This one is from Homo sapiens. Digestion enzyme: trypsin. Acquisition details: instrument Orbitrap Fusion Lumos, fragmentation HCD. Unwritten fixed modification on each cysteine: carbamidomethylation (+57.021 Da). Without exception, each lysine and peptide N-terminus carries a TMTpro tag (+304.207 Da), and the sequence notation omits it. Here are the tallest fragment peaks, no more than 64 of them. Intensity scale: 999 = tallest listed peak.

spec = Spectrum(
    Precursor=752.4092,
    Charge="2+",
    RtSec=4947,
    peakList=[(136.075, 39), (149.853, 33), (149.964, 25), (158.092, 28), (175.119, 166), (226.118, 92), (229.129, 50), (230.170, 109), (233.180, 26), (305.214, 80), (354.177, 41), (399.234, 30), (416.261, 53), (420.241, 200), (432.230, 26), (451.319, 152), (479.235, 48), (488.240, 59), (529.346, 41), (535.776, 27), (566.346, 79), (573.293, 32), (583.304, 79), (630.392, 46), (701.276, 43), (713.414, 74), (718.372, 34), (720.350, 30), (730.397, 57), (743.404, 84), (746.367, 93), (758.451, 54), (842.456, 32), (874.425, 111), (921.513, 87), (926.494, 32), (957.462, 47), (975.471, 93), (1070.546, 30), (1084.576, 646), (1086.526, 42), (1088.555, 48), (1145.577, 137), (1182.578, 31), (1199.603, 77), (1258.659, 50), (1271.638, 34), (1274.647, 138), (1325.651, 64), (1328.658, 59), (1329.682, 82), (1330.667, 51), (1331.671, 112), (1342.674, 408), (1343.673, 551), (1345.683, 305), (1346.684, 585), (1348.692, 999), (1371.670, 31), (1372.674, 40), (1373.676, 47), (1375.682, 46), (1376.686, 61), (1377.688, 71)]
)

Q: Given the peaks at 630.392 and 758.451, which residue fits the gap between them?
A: Observed 128.059, residue mass 128.059, matched to glutamine (Q).

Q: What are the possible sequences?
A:
1. DYYQTLGLAR | 0.99

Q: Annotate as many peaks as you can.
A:
136.075	Y immonium
158.092	y1-17
175.119	y1
229.129	y2-17
305.214	whole tag
399.234	y4-17
416.261	y4
420.241	b1
529.346	y5
583.304	b2
630.392	y6
718.372	a3
743.404	precursor-18^2
746.367	b3
758.451	y7
874.425	b4
921.513	y8
957.462	b5-18
975.471	b5
1070.546	b6-18
1084.576	y9
1088.555	b6
1145.577	b7
1258.659	b8

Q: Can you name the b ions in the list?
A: b1, b2, b3, b4, b5, b6, b7 and b8.

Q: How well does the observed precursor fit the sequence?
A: With a calculated m/z of 752.4100, the error comes to -1.0 ppm.

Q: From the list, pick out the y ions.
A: y1, y4, y5, y6, y7, y8 and y9.